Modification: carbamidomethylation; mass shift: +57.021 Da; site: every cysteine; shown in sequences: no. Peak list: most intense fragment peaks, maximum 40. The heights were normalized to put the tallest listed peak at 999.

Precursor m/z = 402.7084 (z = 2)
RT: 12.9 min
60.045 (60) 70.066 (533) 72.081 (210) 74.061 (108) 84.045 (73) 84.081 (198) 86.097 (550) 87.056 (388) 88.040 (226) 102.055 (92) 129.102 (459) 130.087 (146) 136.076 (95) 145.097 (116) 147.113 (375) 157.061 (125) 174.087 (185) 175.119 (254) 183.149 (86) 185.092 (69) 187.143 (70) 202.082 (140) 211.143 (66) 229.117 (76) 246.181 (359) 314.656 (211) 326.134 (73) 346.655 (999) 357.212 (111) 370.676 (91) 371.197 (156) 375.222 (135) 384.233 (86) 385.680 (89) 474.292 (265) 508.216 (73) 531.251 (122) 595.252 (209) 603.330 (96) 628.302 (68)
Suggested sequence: NSEVEVK
Posterior probability: 0.99
Could also be: n/a
Chemical formula: C33H57N9O14
Mass error: -0.3 ppm
Matched intensity: 42%
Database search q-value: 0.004
Neutral mass: 803.402 Da
Specificity: one end was not made by the enzyme
Assignments: imm(S) (60.045), imm(V) (72.081), imm(E-H2O) (84.045), imm(K-NH3) (84.081), a1 (87.056), imm(E) (102.055), y1-H2O (129.102), y1-NH3 (130.087), y1 (147.113), a2 (174.087), b2 (202.082), y2 (246.181), y3-H2O (357.212), y3 (375.222), y4 (474.292), y5 (603.330)

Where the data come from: For digestion, trypsin was used.